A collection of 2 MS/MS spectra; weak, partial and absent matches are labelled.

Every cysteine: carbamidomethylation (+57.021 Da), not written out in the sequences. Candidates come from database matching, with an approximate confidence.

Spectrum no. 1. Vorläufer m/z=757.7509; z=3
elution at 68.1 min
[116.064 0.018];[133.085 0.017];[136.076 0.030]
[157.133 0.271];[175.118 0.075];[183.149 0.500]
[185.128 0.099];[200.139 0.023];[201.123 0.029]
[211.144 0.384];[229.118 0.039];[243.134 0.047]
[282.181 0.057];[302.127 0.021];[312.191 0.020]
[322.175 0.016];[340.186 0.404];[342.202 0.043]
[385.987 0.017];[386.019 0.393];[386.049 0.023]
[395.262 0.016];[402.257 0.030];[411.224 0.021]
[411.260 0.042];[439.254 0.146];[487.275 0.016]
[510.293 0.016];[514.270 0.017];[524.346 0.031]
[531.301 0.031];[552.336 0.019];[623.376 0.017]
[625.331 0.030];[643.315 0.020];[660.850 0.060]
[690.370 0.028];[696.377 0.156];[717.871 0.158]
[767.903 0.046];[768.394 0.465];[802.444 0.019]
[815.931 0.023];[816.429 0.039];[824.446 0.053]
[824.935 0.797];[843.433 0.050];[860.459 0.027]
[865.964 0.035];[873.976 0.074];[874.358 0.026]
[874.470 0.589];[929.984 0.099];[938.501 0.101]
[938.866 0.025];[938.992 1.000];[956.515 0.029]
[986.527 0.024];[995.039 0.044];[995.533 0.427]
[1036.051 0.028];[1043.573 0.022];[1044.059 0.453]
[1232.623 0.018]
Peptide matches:
- ALPLEVITNAFQ[+0.9840]ISLEEARR | 50%
- ALPLEVLTNAFQ[+0.9840]ISLEEARR | 50%
I/L variants: identical fragment masses.
Observed mass: 2270.231 Da
Matched peaks (top candidate): 157.13 a2 | 175.12 y1 | 183.15 internal-LP-CO | 185.13 b2 | 201.12 internal-IS | 211.14 internal-LP | 229.12 internal-EV | 243.13 internal-LE | 282.18 b3 | 322.18 internal-PLE-H2O | 340.19 internal-PLE | 342.20 internal-LEV | 395.26 b4 | 402.26 y3 | 439.25 internal-PLEV | 487.28 y8^2 | 514.27 y4-NH3 | 531.30 y4 | 552.34 internal-PLEVI | 623.38 b6 | 625.33 y10^2 | 643.32 y5-NH3 | 660.85 y11^2 | 696.38 y18^3 | 717.87 y12^2 | 768.39 y13^2 | 815.93 y14-H2O^2 | 816.43 y14-NH3^2 | 824.94 y14^2 | 843.43 y7-NH3 | 860.46 y7 | 865.96 y15-NH3^2 | 874.47 y15^2 | 929.98 y16-H2O^2 | 938.99 y16^2 | 956.52 y8-NH3 | 986.53 y17-H2O^2 | 995.53 y17^2 | 1044.06 y18^2 | 1232.62 y10-NH3

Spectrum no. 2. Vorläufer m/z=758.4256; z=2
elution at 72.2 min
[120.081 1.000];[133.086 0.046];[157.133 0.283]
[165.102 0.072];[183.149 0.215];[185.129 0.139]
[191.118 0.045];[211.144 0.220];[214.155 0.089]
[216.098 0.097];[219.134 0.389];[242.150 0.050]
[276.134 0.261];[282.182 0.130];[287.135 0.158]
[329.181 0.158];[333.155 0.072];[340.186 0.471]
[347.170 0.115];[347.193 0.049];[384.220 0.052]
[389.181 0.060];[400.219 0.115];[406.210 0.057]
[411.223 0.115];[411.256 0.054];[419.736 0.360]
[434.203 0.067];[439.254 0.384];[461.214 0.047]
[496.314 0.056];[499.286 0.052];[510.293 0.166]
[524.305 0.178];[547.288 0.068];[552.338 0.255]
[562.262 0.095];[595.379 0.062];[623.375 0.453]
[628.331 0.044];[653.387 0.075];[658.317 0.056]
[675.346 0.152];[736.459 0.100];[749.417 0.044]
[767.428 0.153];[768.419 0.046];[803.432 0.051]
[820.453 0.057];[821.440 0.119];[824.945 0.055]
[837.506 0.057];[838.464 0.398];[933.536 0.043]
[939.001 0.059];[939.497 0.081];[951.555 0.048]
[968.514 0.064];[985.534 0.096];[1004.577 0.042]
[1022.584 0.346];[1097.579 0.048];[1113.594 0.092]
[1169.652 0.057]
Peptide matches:
- ALPLEVITNAFQIS | 50%
- ALPLEVLTNAFQIS | 50%
I/L variants: identical fragment masses.
Observed mass: 1514.837 Da
Matched peaks (top candidate): 120.08 imm(F) | 157.13 a2 | 185.13 b2 | 219.13 y2 | 282.18 b3 | 287.14 internal-TNA | 329.18 y3-H2O | 333.16 internal-NAF | 340.19 internal-PLE | 347.17 internal-AFQ | 347.19 y3 | 400.22 internal-ITNA | 434.20 internal-TNAF | 439.25 internal-PLEV | 461.21 internal-NAFQ | 496.31 a5 | 524.31 b5 | 547.29 y5-H2O | 552.34 internal-PLEVI | 595.38 a6 | 623.38 b6 | 653.39 internal-PLEVIT | 736.46 b7 | 749.42 precursor-H2O^2 | 837.51 b8 | 933.54 b9-H2O | 951.56 b9 | 1004.58 b10-H2O | 1022.58 b10 | 1169.65 b11

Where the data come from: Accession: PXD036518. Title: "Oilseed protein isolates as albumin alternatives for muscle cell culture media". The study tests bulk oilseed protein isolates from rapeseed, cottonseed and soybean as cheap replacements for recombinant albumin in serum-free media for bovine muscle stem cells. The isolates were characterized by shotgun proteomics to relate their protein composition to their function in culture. Alkaline extraction (pH 12.5), acid precipitation (pH 4.5), resolubilization at pH 7.2, 3 kDa ultrafiltration; DTT/IAA, S-trap trypsin digestion; nanoLC C18 100-min gradient, Orbitrap Exploris 480 DDA. The sample: organism: Brassica napus; material: rapeseed protein isolate; extract: alkaline extraction, acid precipitation, soluble at pH 7.2, ultrafiltration 3 kDa. The peptides come from proteins digested with trypsin. Acquisition: HCD on Orbitrap Exploris 480.